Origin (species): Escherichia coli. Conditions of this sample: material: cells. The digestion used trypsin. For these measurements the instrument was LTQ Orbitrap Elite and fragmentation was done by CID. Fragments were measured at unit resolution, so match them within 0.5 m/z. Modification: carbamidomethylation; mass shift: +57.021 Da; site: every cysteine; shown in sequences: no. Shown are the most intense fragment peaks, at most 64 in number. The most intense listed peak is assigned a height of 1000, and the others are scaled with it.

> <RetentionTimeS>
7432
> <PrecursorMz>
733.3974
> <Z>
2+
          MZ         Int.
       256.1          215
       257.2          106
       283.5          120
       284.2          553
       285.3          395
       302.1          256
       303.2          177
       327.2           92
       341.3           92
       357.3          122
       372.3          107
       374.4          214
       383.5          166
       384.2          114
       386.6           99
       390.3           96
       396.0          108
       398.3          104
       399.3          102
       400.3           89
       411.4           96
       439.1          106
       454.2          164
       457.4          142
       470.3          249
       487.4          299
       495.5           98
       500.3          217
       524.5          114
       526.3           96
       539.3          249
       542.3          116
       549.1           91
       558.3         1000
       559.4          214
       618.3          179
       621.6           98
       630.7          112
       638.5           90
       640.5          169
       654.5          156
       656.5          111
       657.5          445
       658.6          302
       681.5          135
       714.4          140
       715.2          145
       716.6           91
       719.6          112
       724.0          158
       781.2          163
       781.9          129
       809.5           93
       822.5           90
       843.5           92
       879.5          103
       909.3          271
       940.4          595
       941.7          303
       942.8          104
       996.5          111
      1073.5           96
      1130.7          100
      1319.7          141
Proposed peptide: [-17.0265]-QLGEDPWVAIAKR
Confidence: 99%
Other possibilities: none close
Modifications: cyclisation to pyroglutamate on the N-terminus | Chemical formula: C67H104N18O19 | Calculated mass: 1464.7725 Da | Precursor mass error: +5.3 ppm | Matched intensity: 33% | Bonds covered: 8 of 12 | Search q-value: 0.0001 | From protein: Small ribosomal subunit protein bS1 (rpsA, P0AG69) | Species: Escherichia coli | Order taken from the database: Q1-L2, G3-E4, A11-R13
Annotation:
y3-NH3+: 357.3
y3+: 374.4
b4+: 411.4
y4-NH3+: 470.3
y4+: 487.4
b5+: 526.3
y5+: 558.3
y5+ iso1: 559.4
y11++: 621.6
y6-NH3+: 640.5
y6+: 657.5
b7+: 809.5
y7+: 843.5
y8+: 940.4